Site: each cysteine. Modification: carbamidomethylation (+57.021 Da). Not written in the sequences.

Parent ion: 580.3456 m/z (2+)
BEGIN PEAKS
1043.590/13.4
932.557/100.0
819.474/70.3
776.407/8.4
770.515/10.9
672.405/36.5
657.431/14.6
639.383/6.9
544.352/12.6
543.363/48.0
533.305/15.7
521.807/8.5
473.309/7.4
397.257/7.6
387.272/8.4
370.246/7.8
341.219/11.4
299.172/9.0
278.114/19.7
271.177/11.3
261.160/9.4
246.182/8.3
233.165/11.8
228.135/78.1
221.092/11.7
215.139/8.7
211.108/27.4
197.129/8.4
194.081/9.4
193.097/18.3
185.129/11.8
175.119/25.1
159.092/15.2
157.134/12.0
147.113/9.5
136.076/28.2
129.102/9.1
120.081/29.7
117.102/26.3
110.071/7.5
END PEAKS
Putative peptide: VQLFEGVVIR (near certain, 99%)
Chemical formula: C54H90N14O14
Monoisotopic mass: 1158.6761 Da
Mass error: +0.5 ppm
Cleavages seen: 6 of 9
From protein: Large ribosomal subunit protein bL19 (rplS, Q8RG80)
Position in protein: 41-50
Measured neutral mass: 1158.677 Da
Peak labels: {"932.557": "y8", "228.135": "b2", "819.474": "y7", "543.363": "y5", "672.405": "y6", "120.081": "imm. F", "211.108": "b2-NH3", "175.119": "y1", "1043.590": "y9-NH3", "233.165": "int. LF-CO", "341.219": "b3", "271.177": "y2-NH3", "261.160": "int. LF", "521.807": "y9-H2O++", "387.272": "y3", "370.246": "y3-NH3"}

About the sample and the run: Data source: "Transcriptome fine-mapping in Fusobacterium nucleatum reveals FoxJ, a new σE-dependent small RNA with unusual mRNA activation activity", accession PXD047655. Organism(s): Fusobacterium nucleatum subsp. nucleatum ATCC 23726. Proteolytic enzyme: trypsin. The measurements used Orbitrap Fusion as the mass spectrometer and HCD for fragmentation.